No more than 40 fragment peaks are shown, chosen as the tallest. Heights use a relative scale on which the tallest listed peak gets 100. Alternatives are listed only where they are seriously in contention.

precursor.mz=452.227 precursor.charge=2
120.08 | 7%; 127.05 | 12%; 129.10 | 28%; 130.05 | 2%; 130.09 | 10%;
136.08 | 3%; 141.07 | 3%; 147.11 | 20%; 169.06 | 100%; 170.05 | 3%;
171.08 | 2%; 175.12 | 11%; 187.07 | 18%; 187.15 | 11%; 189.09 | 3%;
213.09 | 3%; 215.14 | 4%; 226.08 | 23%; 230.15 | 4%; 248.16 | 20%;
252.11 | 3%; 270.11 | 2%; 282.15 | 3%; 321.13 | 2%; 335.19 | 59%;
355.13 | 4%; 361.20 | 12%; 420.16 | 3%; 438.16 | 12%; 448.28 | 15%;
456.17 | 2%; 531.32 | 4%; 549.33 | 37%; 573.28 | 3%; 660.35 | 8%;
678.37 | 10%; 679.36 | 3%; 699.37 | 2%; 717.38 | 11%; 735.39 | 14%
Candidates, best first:
1. AN(-nh3)GETISTK	favoured
Neutral mass: 902.439 Da
Fragment matches:
147.11 y1
248.16 y2
335.19 y3
448.28 y4
549.33 y5
678.37 y6
735.39 y7
169.06 b2
226.08 b3
355.13 b4
456.17 b5
129.10 y1-H2O
130.09 y1-NH3
230.15 y2-H2O
531.32 y5-H2O
660.35 y6-H2O
717.38 y7-H2O
438.16 b5-H2O
141.07 a2
171.08 int. ST-H2O
187.07 int. GE
187.15 int. TI-CO
189.09 int. ST
215.14 int. TI

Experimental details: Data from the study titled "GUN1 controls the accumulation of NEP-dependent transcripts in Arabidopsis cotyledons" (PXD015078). Sample species: Arabidopsis thaliana. Experimental condition: strain: Col-0; genotype: wild type; material: seedlings (cotyledons); treatment: lincomycin; time: 6 days after sowing; extract: soluble protein fraction. Enzyme used for proteolysis: trypsin. The mass spectrometer used for acquisition was Q Exactive.